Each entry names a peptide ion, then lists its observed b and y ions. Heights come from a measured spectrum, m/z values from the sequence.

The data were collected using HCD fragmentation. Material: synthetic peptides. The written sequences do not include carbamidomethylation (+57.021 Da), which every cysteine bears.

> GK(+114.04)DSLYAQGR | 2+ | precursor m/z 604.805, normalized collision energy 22
175.119;2 = y1,232.140;25 = y2,300.167;39 = b2,360.199;21 = y3,415.194;28 = b3
431.236;39 = y4,502.226;7 = b4,576.294;29 = y9^2,594.299;61 = y5,615.310;34 = b5
707.383;18 = y6,778.373;30 = b6,794.416;41 = y7,849.410;16 = b7,909.442;100 = y8
977.469;19 = b8,1034.490;3 = b9

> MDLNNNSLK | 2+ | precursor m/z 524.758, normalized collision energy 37
147.113;27 = y1,247.075;100 = b2,260.197;14 = y2,347.229;30 = y3,360.159;8 = b3
461.272;24 = y4,575.315;37 = y5,689.358;65 = y6,802.442;47 = y7,917.469;49 = y8

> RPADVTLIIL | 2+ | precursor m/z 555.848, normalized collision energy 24
132.102;4 = y1,245.186;38 = y2,358.270;2 = y3,377.216;18 = b7^2,433.758;65 = b8^2
490.300;29 = b9^2,640.341;4 = b6,753.425;39 = b7,866.509;100 = b8,979.594;10 = b9

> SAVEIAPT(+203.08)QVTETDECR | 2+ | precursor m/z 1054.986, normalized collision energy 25
159.076;4 = b2,175.119;2 = y1,258.145;17 = b3,335.150;6 = y2,387.187;82 = b4
464.192;7 = y3,500.271;74 = b5,571.309;100 = b6,579.219;8 = y4,680.267;16 = y5
769.836;3 = y11^2,805.354;3 = y12^2,809.309;10 = y6,910.357;35 = y7,1009.425;16 = y8
1137.484;7 = y9,1538.664;47 = y11,1609.701;19 = y12

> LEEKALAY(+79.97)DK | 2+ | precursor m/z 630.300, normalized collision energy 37
147.113;16 = y1,243.134;50 = b2,262.140;23 = y2,372.177;8 = b3,444.715;11 = y7^2
505.169;58 = y3,509.236;3 = y8^2,571.309;18 = b5,573.758;4 = y9^2,576.207;84 = y4
684.393;4 = b6,689.291;67 = y5,755.430;2 = b7,760.328;100 = y6,888.423;23 = y7
998.459;1 = b8,1017.465;11 = y8,1146.508;2 = y9